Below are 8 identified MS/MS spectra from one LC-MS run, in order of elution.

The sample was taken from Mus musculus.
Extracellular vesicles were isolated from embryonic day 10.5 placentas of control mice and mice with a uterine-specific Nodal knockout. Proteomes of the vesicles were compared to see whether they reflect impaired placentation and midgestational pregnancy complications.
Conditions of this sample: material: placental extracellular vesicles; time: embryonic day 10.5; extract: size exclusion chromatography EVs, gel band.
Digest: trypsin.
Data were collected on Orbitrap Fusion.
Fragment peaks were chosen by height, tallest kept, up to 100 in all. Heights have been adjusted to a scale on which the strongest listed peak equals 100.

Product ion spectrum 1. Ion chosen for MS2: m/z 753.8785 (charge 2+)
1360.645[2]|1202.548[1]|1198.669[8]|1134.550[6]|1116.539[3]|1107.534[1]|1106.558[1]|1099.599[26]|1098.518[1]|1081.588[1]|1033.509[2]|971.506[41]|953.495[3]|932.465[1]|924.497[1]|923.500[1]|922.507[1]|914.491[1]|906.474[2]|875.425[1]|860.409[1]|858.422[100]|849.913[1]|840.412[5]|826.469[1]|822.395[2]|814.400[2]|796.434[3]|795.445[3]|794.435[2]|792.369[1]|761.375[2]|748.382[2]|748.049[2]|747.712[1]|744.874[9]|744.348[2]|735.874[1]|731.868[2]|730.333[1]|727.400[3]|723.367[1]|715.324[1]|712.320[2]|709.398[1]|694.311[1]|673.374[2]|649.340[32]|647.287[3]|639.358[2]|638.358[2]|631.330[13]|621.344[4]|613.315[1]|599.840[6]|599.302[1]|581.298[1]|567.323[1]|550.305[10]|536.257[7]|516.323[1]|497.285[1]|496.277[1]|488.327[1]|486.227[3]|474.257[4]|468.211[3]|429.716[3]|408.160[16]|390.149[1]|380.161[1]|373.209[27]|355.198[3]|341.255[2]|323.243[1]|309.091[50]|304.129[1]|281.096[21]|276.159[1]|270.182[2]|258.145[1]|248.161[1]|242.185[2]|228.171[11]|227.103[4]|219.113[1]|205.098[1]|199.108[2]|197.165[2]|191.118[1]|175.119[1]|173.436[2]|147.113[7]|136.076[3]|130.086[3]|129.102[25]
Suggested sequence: C[+58.0055]FVKLPEGTTPEK, 0.90
Identified fragments: 858.422 is y8, 309.091 is b2, 971.506 is y9, 649.340 is b5, 373.209 is y3, 1099.599 is y10, 129.102 is y1-H2O, 281.096 is a2, 408.160 is b3, 631.330 is b5-H2O, 228.171 is internal VK, 550.305 is y10++, 744.874 is precursor-H2O++, 1198.669 is y11, 536.257 is b4, 147.113 is y1, 599.840 is y11++, 1134.550 is b10, 840.412 is y8-H2O, 227.103 is internal PE, 621.344 is a5, 474.257 is y4, 130.086 is y1-NH3, 1116.539 is b10-H2O, 953.495 is y9-H2O, 355.198 is y3-H2O, 429.716 is y8++, 486.227 is internal PEGTT, 744.348 is y7-NH3, 1033.509 is b9, 1360.645 is b12, 761.375 is y7, 673.374 is y12++, 341.255 is internal VKL, 242.185 is internal KL, 199.108 is internal TP, 1081.588 is y10-H2O, 390.149 is b3-H2O, 488.327 is internal FVKL, 875.425 is b7, 932.465 is b8, 380.161 is a3, 1106.558 is a10, 276.159 is y2, 258.145 is y2-H2O

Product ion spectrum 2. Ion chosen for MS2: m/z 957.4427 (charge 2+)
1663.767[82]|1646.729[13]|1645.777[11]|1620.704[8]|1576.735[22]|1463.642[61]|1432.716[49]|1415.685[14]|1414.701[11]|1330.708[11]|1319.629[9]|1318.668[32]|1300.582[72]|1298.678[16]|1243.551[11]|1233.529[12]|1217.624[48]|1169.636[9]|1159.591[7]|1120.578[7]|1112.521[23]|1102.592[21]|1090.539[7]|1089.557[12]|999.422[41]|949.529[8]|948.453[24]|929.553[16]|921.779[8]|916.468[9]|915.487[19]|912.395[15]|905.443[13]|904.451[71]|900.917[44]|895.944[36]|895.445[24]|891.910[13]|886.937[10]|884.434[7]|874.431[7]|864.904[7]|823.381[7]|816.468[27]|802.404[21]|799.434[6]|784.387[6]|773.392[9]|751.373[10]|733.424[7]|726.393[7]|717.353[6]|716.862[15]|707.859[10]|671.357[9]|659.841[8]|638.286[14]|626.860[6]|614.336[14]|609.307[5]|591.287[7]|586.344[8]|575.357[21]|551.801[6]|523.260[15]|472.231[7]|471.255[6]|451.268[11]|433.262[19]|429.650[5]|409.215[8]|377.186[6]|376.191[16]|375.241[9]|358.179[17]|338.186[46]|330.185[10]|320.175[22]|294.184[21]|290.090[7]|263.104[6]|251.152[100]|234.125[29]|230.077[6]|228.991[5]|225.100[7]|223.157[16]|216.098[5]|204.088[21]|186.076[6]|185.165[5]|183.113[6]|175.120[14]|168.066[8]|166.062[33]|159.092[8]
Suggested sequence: IHSLYGMISC[+58.0055]LDNDFK, 0.90
Identified fragments: 251.152 is b2, 1663.767 is y14, 1300.582 is y11, 1463.642 is y12, 338.186 is b3, 900.917 is y15++, 999.422 is y8, 948.453 is precursor-H2O++, 1112.521 is y9, 1576.735 is y13, 320.175 is b3-H2O, 294.184 is y2, 802.404 is b7, 915.487 is b8, 433.262 is b4-H2O, 223.157 is a2, 523.260 is y4, 912.395 is y7, 614.336 is b5, 638.286 is y5, 891.910 is y15-H2O++, 1646.729 is y14-NH3, 1243.551 is y10, 1645.777 is y14-H2O, 451.268 is b4, 751.373 is y6, 671.357 is b6, 586.344 is a5, 1620.704 is b14, 409.215 is y3, 225.100 is internal HS, 823.381 is y14-H2O++, 784.387 is b7-H2O, 230.077 is internal DN, 263.104 is internal DF

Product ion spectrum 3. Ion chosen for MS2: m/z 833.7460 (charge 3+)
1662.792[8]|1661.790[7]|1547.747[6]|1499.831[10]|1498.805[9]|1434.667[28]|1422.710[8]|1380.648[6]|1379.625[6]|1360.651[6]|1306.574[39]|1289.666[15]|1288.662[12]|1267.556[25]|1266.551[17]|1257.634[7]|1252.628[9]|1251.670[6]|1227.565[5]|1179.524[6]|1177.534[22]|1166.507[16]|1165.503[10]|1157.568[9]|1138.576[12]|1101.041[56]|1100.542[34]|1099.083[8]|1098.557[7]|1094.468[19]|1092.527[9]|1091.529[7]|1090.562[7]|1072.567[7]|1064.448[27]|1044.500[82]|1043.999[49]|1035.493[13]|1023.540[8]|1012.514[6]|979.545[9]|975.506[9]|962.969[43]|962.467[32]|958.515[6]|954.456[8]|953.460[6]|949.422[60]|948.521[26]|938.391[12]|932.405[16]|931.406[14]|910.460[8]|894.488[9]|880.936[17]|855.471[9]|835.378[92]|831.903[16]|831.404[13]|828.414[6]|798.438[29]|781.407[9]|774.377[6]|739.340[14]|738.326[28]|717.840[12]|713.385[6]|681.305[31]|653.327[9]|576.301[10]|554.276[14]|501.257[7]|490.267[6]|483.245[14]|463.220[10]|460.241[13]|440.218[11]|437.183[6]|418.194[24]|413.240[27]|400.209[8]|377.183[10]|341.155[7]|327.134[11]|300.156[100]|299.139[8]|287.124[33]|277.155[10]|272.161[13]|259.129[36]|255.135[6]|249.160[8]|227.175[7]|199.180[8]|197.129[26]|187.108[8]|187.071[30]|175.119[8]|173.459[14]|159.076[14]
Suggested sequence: DAILYYVNLKELDNPGPFTC[+58.0055]R, 0.90
Identified fragments: 300.156 is b3, 835.378 is y7, 1044.500 is y17++ isotope, 949.422 is y8, 1101.041 is y18++ isotope, 1043.999 is y17++, 962.969 is y16++ isotope, 1306.574 is y11, 1100.542 is y18++, 962.467 is y16++, 681.305 is y5, 187.071 is b2, 738.326 is y6, 1434.667 is y12, 1064.448 is y9, 413.240 is b4, 418.194 is y7++, 1177.534 is y10, 880.936 is y15++, 831.903 is y14++ isotope, 932.405 is y8-NH3, 931.406 is y8-H2O, 159.076 is a2, 739.340 is y6 isotope, 1035.493 is y17-NH3++, 831.404 is y14++, 272.161 is a3, 717.840 is y12++, 327.134 is internal YY, 440.218 is internal LYY, 576.301 is b5, 377.183 is internal YVN, 277.155 is internal LY, 1662.792 is y14 isotope, 199.180 is internal IL-CO, 249.160 is internal LY-CO, 299.139 is internal YY-CO, 175.119 is y1, 341.155 is y5++, 1661.790 is y14, 1091.529 is y18-H2O++, 227.175 is internal IL, 490.267 is internal YVNL, 953.460 is y16-H2O++, 1547.747 is y13, 437.183 is y3, 774.377 is y13++

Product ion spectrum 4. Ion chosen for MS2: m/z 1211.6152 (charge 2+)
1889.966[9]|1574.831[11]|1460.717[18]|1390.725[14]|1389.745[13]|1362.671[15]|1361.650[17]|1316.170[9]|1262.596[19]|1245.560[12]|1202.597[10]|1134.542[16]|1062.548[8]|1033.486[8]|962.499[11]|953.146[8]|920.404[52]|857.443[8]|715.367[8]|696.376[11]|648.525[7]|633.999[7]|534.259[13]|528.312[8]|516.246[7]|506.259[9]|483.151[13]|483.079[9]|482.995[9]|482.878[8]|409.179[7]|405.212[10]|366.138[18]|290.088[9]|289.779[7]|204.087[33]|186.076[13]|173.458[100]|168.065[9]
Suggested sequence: EKEFPFALVVQTLPGTC[+58.0055]EDLK, 0.90
Identified fragments: 920.404 is y8, 1262.596 is y11, 1460.717 is y13, 1361.650 is y12, 1134.542 is y10, 1362.671 is y12 isotope, 1390.725 is b12 isotope, 534.259 is b4, 1389.745 is b12, 1245.560 is y11-NH3, 962.499 is b8, 1202.597 is precursor-H2O++, 405.212 is internal KEF, 506.259 is a4, 1033.486 is y9, 528.312 is internal PFALV, 516.246 is b4-H2O

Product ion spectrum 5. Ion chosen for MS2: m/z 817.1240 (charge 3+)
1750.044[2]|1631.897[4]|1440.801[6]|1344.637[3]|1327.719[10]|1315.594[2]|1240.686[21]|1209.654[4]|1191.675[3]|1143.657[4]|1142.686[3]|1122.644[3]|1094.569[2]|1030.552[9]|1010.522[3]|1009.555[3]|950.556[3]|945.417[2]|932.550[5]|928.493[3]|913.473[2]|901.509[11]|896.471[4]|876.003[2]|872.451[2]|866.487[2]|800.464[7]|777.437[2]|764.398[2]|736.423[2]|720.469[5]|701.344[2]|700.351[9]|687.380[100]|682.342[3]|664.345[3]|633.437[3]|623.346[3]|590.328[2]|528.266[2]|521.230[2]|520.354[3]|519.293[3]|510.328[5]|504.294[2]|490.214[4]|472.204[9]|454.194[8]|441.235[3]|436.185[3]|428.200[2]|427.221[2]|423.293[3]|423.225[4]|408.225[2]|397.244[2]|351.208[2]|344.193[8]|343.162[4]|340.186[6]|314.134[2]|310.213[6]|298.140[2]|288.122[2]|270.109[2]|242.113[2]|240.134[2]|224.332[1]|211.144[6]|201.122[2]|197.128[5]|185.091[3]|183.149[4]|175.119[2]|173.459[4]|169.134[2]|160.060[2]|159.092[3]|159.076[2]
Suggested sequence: GTTTEPIPVIISPLETIPASLGSR, 0.99
Molecular formula: C109H185N27O36
Share of listed intensity explained: 73%
Residues the ladder does not order: G1-T2, T3-E5, P6-I7, P8-V9, P13-L14, S20-S23
Identified fragments: 687.380 is y7, 1240.686 is y12, 901.509 is y9, 1327.719 is y13, 700.351 is b7, 1030.552 is y10, 472.204 is b5-H2O, 344.193 is y7++, 800.464 is y8, 310.213 is internal IPV, 340.186 is internal EPI, 211.144 is internal PI, 1440.801 is y14, 197.128 is internal PV, 510.328 is internal PVIIS, 896.471 is b9, 343.162 is b4-H2O, 1631.897 is b16-H2O, 490.214 is b5, 183.149 is internal PI-CO, 1122.644 is b11, 520.354 is internal PIPVI, 441.235 is internal TEPI, 423.293 is internal IPVI, 633.437 is internal PIPVII, 1009.555 is b10, 1191.675 is b12-H2O, 682.342 is b7-H2O, 519.293 is y5, 185.091 is internal SP, 201.122 is internal IS, 175.119 is y1, 427.221 is internal SPLE, 590.328 is y6, 701.344 is b7 isotope, 159.076 is b2, 169.134 is internal PV-CO, 242.113 is b3-H2O

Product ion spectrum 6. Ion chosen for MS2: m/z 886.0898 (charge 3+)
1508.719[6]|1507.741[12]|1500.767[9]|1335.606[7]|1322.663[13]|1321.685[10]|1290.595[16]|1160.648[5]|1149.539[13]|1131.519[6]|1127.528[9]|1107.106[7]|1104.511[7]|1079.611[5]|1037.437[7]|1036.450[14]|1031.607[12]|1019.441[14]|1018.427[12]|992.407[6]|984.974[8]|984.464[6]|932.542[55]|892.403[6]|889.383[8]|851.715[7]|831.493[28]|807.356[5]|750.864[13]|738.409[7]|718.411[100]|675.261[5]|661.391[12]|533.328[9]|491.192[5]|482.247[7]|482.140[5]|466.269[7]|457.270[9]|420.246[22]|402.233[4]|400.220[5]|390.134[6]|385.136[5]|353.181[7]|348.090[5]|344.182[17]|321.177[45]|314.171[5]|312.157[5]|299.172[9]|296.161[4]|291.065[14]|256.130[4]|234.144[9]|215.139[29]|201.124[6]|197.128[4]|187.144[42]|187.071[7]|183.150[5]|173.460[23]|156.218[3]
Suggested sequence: TIELSDDDFLGEC[+58.0055]EVTLGQIVSSK, 0.90
Identified fragments: 718.411 is y7, 932.542 is y9, 321.177 is y3, 187.144 is a2, 215.139 is b2, 831.493 is y8, 420.246 is y4, 344.182 is b3, 1019.441 is b9-H2O isotope, 291.065 is internal EC[+58.0055], 1036.450 is b9, 1149.539 is b10, 1031.607 is y10, 1018.427 is b9-H2O, 661.391 is y6, 1507.741 is y14, 1321.685 is y12, 533.328 is y5, 299.172 is internal LGQ, 234.144 is y2, 457.270 is b4, 889.383 is b8, 1037.437 is b9 isotope, 1335.606 is b12, 187.071 is internal GE, 390.134 is internal C[+58.0055]EV, 1131.519 is b10-H2O, 201.124 is internal LS, 1160.648 is y11, 400.220 is internal TLGQ, 348.090 is internal GEC[+58.0055], 402.233 is y4-H2O, 197.128 is b2-H2O

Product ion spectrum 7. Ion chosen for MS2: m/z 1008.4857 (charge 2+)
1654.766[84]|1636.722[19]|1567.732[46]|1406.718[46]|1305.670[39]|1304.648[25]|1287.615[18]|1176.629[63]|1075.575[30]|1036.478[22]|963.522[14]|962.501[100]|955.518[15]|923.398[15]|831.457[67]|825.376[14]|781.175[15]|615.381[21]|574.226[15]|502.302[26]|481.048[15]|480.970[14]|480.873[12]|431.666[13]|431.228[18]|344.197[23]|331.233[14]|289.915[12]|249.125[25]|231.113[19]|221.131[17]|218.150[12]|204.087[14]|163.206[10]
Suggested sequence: FTLSC[+58.0055]TETLMSELGNIAK, 0.90
Identified fragments: 962.501 is y9, 1654.766 is y15, 831.457 is y8, 1176.629 is y11, 1567.732 is y14, 1406.718 is y13, 1305.670 is y12, 1075.575 is y10, 502.302 is y5, 249.125 is b2, 344.197 is b3-H2O, 615.381 is y6, 231.113 is b2-H2O, 431.228 is b4-H2O, 221.131 is a2, 331.233 is y3, 218.150 is y2

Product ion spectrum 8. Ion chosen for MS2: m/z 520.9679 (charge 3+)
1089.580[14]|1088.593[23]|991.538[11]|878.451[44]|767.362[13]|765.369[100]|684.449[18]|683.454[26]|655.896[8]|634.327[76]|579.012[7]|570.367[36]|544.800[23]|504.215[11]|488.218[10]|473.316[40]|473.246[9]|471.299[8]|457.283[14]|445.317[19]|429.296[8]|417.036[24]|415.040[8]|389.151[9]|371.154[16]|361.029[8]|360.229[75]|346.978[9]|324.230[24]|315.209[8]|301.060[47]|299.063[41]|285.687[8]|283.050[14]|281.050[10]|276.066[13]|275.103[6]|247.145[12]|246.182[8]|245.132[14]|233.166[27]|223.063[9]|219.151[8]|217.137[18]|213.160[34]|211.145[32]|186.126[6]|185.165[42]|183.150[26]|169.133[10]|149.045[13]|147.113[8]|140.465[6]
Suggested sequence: IVFIPLLMLC[+58.0055]NVK, 0.90
Identified fragments: 765.369 is y6, 634.327 is y5, 360.229 is b3, 878.451 is y7, 185.165 is a2, 473.316 is b4, 570.367 is b5, 213.160 is b2, 211.145 is internal IP, 183.150 is internal IP-CO, 683.454 is b6, 324.230 is internal IPL, 1088.593 is y9, 544.800 is y9++, 445.317 is a4, 217.137 is internal LM-CO, 684.449 is b6 isotope, 245.132 is internal LM, 457.283 is internal VFIP, 1089.580 is y9 isotope, 276.066 is internal C[+58.0055]N, 247.145 is internal VF, 504.215 is y4-NH3, 991.538 is y8, 488.218 is internal LC[+58.0055]NV, 389.151 is internal LC[+58.0055]N, 219.151 is internal VF-CO, 471.299 is internal FIPL, 147.113 is y1, 246.182 is y2, 275.103 is internal LC[+58.0055]